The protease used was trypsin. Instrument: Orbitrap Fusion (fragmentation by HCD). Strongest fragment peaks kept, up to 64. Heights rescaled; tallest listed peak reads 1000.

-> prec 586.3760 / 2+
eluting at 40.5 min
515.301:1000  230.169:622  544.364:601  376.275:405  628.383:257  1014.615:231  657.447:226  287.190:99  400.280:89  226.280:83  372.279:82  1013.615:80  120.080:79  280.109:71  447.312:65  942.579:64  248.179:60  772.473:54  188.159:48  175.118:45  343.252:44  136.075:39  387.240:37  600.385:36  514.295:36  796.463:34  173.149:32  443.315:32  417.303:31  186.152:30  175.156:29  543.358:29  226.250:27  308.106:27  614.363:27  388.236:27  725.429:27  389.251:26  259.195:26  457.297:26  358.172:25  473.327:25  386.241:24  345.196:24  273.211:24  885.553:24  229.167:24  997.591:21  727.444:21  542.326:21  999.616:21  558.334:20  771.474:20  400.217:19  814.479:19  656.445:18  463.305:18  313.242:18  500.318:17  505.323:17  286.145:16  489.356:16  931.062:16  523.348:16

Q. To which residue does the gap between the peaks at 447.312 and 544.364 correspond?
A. Here the gap is 97.052, a match for proline (P) with its residue mass of 97.053.

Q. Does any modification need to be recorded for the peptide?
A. Yes, a TMT 6/10/11-plex tag on the N-terminus and a TMT 6/10/11-plex tag on K7.

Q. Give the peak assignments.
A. 376.275 (y1), 447.312 (y2), 544.364 (y3), 657.447 (y4), 772.473 (y5), 885.553 (y6), 287.190 (b1), 515.301 (b3), 628.383 (b4), 725.429 (b5), 259.195 (a1), 372.279 (a2), 600.385 (a4), 230.169 (tag ion)

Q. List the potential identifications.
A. (+229.16)-GLDIPAK(+229.16)
Confidence in the match: 99%

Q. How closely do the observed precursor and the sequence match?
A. The theoretical value, m/z 586.3762, yields a relative error of -0.3 ppm.